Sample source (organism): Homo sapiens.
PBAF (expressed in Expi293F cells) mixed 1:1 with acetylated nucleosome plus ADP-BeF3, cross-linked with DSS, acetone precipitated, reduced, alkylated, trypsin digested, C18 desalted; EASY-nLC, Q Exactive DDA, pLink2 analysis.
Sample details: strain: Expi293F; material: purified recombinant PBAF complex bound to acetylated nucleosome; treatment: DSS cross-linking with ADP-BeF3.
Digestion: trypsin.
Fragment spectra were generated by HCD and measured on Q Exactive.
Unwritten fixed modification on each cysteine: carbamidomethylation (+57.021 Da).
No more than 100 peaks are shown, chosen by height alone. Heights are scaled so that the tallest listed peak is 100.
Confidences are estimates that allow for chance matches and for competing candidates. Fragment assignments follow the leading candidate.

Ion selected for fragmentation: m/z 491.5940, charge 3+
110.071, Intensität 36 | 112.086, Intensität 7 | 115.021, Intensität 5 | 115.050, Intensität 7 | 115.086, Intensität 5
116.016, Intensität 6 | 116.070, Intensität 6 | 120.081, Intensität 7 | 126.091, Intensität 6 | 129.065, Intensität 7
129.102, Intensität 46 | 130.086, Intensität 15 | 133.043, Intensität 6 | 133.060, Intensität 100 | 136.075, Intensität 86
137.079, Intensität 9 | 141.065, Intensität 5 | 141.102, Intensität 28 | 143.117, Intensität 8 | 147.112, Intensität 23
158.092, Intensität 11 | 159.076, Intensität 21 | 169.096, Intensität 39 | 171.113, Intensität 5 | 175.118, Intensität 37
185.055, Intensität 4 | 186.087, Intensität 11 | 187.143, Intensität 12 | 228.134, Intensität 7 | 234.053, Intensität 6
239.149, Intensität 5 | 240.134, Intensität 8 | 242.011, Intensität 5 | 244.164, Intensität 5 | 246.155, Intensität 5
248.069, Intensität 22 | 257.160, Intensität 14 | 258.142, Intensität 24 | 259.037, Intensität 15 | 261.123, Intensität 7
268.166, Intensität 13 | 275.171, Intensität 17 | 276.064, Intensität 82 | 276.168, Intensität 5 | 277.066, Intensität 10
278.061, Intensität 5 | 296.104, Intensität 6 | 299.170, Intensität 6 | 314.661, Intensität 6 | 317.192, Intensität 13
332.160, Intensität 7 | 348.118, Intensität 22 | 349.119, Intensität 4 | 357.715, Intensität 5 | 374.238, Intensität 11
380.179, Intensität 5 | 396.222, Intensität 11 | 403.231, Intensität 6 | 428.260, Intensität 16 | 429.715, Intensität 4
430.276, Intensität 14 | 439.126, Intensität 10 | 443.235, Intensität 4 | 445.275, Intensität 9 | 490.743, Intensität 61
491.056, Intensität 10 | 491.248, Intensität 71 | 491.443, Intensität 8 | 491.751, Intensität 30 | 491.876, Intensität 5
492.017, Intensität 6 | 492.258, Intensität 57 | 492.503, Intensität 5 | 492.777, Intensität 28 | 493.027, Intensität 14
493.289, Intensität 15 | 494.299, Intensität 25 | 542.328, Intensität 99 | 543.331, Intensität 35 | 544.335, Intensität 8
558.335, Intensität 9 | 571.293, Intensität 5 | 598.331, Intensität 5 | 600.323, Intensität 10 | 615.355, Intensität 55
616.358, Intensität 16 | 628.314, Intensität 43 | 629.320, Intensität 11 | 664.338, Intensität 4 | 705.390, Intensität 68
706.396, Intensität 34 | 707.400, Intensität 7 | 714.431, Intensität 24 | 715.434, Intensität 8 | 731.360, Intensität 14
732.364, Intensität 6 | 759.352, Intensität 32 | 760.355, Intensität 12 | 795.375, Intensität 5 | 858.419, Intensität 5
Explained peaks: 175.118 (y1) | 246.155 (y2) | 317.192 (y3) | 430.276 (y4) | 558.335 (y5) | 615.355 (y6) | 357.715 (y7++) | 443.235 (b4) | 571.293 (b5) | 628.314 (b6) | 314.661 (b6++) | 759.352 (b7) | 380.179 (b7++) | 858.419 (b8) | 429.715 (b8++) | 158.092 (y1-NH3) | 598.331 (y6-NH3) | 600.323 (a6) | 731.360 (a7) | 299.170 (internal GQL) | 112.086 (imm R-NH3) | 616.358 (y6 iso1) | 629.320 (b6 iso1) | 732.364 (a7 iso1) | 760.355 (b7 iso1)
Sequence: RQASQGMVGQLAAR, secure, 99%
Modifications: none
Theoretical neutral mass: 1471.7678 Da
Matched intensity: 19%
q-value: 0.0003
Protein match: RuvB-like 2 (RUVBL2, Q9Y230)
Protein positions: 40-53
Taxon: Homo sapiens
Neutral mass: 1471.760 Da
Order taken from the database: R1-S4